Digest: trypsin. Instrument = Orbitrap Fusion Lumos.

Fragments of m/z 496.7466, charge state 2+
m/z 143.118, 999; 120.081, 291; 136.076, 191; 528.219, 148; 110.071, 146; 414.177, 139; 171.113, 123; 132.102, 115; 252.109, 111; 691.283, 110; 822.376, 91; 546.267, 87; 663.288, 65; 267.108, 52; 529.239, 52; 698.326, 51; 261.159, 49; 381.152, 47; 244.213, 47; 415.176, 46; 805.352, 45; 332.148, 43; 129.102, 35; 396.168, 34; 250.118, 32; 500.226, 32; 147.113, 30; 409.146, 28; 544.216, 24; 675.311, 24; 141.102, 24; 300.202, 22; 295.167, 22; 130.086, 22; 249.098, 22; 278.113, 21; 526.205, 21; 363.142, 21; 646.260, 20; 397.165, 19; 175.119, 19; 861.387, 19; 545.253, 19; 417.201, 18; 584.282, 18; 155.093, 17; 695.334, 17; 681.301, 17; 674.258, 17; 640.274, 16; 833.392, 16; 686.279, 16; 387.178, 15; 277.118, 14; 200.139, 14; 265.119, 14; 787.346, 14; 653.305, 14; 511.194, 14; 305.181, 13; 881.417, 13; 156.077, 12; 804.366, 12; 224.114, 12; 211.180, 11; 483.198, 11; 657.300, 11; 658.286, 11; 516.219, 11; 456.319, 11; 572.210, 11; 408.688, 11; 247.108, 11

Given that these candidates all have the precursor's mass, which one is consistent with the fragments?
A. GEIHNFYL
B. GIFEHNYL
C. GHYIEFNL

Selected: B, GIFEHNYL. The number of matched b and y ions is 4 for A, 9 for B and 2 for C.

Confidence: 99%
Peak assignments:
132.102: y1
295.167: y2
546.267: y4
675.311: y5
822.376: y6
171.113: b2
584.282: b5
698.326: b6
861.387: b7
529.239: y4-NH3
657.300: y5-H2O
658.286: y5-NH3
804.366: y6-H2O
805.352: y6-NH3
681.301: b6-NH3
143.118: a2
833.392: a7
224.114: int(HN-CO)
249.098: int(EH-H2O)
250.118: int(NY-CO)
252.109: int(HN)
261.159: int(IF)
267.108: int(EH)
277.118: int(FE)
278.113: int(NY)
363.142: int(EHN-H2O)
381.152: int(EHN)
396.168: int(FEH-H2O)
414.177: int(FEH)
415.176: int(HNY)
528.219: int(FEHN)
544.216: int(EHNY)
110.071: immonium H
120.081: immonium F
136.076: immonium Y